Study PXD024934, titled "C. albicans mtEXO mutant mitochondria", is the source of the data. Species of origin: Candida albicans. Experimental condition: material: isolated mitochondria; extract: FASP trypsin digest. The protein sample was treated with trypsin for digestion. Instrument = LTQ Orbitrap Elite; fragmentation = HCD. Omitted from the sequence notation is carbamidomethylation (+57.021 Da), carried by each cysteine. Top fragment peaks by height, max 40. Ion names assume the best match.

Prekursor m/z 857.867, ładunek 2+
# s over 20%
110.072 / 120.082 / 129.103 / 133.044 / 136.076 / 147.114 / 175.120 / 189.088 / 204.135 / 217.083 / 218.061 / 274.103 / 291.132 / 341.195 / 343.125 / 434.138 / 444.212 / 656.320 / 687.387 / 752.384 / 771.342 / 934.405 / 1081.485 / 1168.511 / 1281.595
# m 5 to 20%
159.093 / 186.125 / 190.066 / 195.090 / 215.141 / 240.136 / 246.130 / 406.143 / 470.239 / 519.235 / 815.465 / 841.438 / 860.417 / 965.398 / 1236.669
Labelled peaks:
| m/z | ion |
|---|---|
| 147.114 | y(1) +K |
| 204.135 | y(2) +G |
| 341.195 | y(3) +H |
| 470.239 | y(4) +E |
| 656.320 | y(5) +W |
| 771.342 | y(6) +D |
| 934.405 | y(7) +Y |
| 1081.485 | y(8) +F |
| 1168.511 | y(9) +S |
| 1281.595 | y(10) +I |
| 217.083 | b(2) +SE |
| 274.103 | b(3) +G |
| 434.138 | b(4) +C |
| 129.103 | y(1)-H2O |
| 186.125 | y(2)-H2O |
| 189.088 | a(2) |
| 406.143 | a(4) |
| 190.066 | internal-GC-CO |
| 195.090 | internal-HG |
| 218.061 | internal-GC |
| 110.072 | immonium H |
| 120.082 | immonium F |
| 133.044 | immonium C(cam) |
| 136.076 | immonium Y |
| 159.093 | immonium W |
ID: SEGCISFYDWEHGK
ID confidence: 99%
Explained intensity: 73%
Bond coverage: 12 of 13
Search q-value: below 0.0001
Protein match: Coatomer subunit beta' (SEC27, A0A1D8PPV5)
Taxon: Candida albicans
Neutral mass: 1713.719 Da
Order taken from the database: S1-E2